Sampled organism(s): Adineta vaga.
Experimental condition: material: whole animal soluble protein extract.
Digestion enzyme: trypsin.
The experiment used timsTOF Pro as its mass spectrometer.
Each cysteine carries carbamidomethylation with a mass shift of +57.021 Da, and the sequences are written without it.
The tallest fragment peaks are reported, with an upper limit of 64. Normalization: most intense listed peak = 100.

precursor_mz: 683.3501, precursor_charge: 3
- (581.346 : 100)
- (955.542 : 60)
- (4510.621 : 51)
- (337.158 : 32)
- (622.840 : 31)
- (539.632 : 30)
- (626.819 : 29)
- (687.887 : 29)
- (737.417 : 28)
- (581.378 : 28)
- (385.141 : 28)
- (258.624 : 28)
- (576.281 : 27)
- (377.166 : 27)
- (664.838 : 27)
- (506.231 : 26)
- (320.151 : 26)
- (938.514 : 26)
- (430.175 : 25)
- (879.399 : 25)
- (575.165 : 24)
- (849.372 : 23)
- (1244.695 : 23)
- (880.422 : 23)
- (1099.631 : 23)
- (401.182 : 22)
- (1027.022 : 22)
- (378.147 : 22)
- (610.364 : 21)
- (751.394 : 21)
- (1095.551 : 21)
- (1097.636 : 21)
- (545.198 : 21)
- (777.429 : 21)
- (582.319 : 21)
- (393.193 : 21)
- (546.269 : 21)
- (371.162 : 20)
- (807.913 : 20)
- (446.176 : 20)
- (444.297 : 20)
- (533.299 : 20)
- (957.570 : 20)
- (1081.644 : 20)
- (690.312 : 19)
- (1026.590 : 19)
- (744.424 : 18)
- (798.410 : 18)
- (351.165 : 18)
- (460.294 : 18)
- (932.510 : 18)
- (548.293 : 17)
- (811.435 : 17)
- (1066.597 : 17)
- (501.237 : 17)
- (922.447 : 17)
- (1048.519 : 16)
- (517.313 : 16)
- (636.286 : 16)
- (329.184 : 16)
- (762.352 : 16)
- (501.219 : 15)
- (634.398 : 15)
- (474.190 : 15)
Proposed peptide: DFDGQIQFAANFIHGVLR (confidence 0.90)
Theoretical neutral mass: 2047.0276 Da; Error: +0.4 ppm; Intensity explained: 21%
Identified fragments: y4 = 444.30, b5-H2O = 545.20, y5 = 581.35, y11^2 = 622.84, y8-NH3 = 938.51, y8 = 955.54, y9 = 1026.59, y10 = 1097.64, y11 = 1244.70